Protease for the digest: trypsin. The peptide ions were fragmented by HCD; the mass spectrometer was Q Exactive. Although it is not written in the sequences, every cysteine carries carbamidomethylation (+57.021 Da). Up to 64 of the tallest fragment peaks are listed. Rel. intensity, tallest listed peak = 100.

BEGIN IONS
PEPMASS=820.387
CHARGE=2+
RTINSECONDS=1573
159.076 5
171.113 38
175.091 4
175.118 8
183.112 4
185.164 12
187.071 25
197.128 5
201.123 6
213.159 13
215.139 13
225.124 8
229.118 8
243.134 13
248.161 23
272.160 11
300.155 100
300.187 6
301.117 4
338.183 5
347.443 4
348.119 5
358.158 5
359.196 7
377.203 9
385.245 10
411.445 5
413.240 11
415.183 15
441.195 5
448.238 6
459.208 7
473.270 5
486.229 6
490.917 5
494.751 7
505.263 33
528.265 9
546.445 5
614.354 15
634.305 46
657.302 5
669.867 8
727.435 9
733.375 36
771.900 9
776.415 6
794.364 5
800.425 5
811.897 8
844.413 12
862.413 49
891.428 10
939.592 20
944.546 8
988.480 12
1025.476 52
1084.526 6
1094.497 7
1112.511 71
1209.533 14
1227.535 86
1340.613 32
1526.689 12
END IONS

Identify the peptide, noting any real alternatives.
LGELDSYEVEGAETK
Probability correct: 99%
Other contenders: none

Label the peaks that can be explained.
int GE-CO 159.076, b2+ 171.113, int GE 187.071, int LD-CO 201.123, int EL-CO 215.139, int EL-H2O 225.124, int LD 229.118, int EL 243.134, y2+ 248.161, a3+ 272.160, b3+ 300.155, int ELD 358.158, y3-H2O+ 359.196, y3+ 377.203, a4+ 385.245, b4+ 413.240, int GELD 415.183, y4+ 448.238, y5+ 505.263, b5+ 528.265, y6+ 634.305, y7+ 733.375, y8-H2O+ 844.413, y8+ 862.413, y9+ 1025.476, y10-H2O+ 1094.497, y10+ 1112.511, y11-H2O+ 1209.533, y11+ 1227.535, y12+ 1340.613, y14+ 1526.689